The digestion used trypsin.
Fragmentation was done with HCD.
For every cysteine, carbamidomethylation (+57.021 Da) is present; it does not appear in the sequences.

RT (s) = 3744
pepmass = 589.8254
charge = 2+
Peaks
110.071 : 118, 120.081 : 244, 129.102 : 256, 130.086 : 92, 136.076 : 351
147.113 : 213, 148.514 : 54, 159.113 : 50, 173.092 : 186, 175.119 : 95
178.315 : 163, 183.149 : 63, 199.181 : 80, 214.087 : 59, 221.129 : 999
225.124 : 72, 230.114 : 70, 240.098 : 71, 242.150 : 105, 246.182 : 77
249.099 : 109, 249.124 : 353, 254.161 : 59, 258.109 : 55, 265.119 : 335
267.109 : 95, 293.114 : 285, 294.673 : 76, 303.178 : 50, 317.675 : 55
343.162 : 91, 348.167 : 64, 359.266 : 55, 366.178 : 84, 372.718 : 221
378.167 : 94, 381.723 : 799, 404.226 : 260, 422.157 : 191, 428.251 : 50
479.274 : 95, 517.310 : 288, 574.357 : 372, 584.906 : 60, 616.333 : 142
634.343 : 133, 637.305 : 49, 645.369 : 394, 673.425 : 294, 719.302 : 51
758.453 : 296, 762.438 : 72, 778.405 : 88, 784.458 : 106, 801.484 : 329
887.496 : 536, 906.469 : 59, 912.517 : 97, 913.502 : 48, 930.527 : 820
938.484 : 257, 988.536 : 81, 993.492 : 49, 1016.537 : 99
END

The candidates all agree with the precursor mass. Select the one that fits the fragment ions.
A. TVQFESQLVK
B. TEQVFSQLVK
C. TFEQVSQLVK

C - TFEQVSQLVK.

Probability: 0.99
Fragment annotation: 120.081 = immonium F, 129.102 = y1-H2O, 130.086 = y1-NH3, 147.113 = y1, 221.129 = a2, 246.182 = y2, 249.124 = b2, 359.266 = y3, 378.167 = b3, 428.251 = VSQL internal, 574.357 = y5, 673.425 = y6, 784.458 = y7-NH3, 801.484 = y7, 912.517 = y8-H2O, 913.502 = y8-NH3, 930.527 = y8